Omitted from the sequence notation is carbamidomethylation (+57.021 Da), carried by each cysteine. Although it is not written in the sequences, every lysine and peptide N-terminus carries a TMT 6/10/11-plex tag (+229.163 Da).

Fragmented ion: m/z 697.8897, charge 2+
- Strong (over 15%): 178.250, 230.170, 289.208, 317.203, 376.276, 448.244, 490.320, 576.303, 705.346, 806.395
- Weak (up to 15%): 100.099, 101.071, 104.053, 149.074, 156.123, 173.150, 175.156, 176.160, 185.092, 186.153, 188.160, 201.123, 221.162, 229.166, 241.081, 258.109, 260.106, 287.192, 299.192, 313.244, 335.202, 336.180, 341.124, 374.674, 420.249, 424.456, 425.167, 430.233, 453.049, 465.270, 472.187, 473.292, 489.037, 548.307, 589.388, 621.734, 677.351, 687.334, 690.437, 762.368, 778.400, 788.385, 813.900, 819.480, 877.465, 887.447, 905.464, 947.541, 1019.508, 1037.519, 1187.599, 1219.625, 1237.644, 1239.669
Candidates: {"SMQETVNK": "almost certain"}
Molecular formula: C53[13C]8H105N13[15N]2O19S; Calculated monoisotopic mass: 1393.7641 Da; From protein: CAP-Gly domain-containing linker protein 1 (CLIP1, P30622); Taxon: Homo sapiens
Matched peaks: 101.071 = immonium Q, 104.053 = immonium M, 201.123 = int. TV, 230.170 = tag ion, 258.109 = int. QE, 260.106 = int. MQ, 289.208 = a1, 317.203 = b1, 376.276 = y1, 420.249 = a2, 430.233 = b2-H2O, 448.244 = b2, 465.270 = y6-H2O²⁺, 473.292 = y2-NH3, 490.320 = y2, 548.307 = a3, 576.303 = b3, 589.388 = y3, 677.351 = a4, 687.334 = b4-H2O, 690.437 = y4, 705.346 = b4, 778.400 = a5, 788.385 = b5-H2O, 806.395 = b5, 819.480 = y5, 877.465 = a6, 887.447 = b6-H2O, 905.464 = b6, 947.541 = y6, 1019.508 = b7

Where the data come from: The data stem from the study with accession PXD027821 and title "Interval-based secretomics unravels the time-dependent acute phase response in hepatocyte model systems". Source species: Homo sapiens. Conditions of this sample: material: secretome (cell culture supernatant). Proteins were subjected to digestion with trypsin. Acquired on Q Exactive.